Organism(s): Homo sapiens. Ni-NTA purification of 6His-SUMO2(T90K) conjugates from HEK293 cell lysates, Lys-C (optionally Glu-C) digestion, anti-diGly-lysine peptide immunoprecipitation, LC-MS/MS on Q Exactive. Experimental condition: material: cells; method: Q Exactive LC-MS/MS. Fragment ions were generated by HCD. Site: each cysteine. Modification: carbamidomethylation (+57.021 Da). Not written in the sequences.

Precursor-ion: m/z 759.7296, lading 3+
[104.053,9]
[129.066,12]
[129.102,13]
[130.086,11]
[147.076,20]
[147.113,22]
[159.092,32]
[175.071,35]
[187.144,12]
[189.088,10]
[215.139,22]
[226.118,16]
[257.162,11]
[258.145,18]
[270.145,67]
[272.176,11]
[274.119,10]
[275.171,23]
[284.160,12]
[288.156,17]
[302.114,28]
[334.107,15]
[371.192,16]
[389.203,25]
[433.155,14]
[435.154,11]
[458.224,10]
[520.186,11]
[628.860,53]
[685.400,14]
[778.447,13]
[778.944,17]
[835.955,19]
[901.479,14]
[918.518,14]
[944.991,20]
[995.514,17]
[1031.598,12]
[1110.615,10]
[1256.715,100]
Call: SSLTSMDWLPQLTMRAAIQK
Assignment confidence: 99%
Elemental formula: C99H165N27O30S2
Precursor error: +0.6 ppm
Bonds covered: 12 of 19
From protein: Forkhead box protein J3 (FOXJ3, Q9UPW0)
Order not shown by the fragments: P10-Q11, T13-I18
Fragment assignments:
104.053: M immonium
129.102: y1-H2O
130.086: y1-NH3
147.076: a2
147.113: y1
159.092: W immonium
175.071: b2
187.144: int(LT-CO)
189.088: int(TS)
215.139: int(LT)
226.118: int(PQ)
257.162: y2-H2O
258.145: y2-NH3
270.145: b3-H2O
274.119: int(DW-CO)
275.171: y2
288.156: b3
302.114: int(DW)
334.107: int(SMD)
371.192: b4-H2O
389.203: b4
433.155: int(MDW)
435.154: int(TSMD)
458.224: b5-H2O
520.186: int(SMDW)
628.860: y11^2
685.400: y12^2
778.447: y13^2
778.944: y13^2+i
835.955: y14^2
901.479: y15^2
918.518: y8
944.991: y16^2
995.514: y17^2
1031.598: y9
1256.715: y11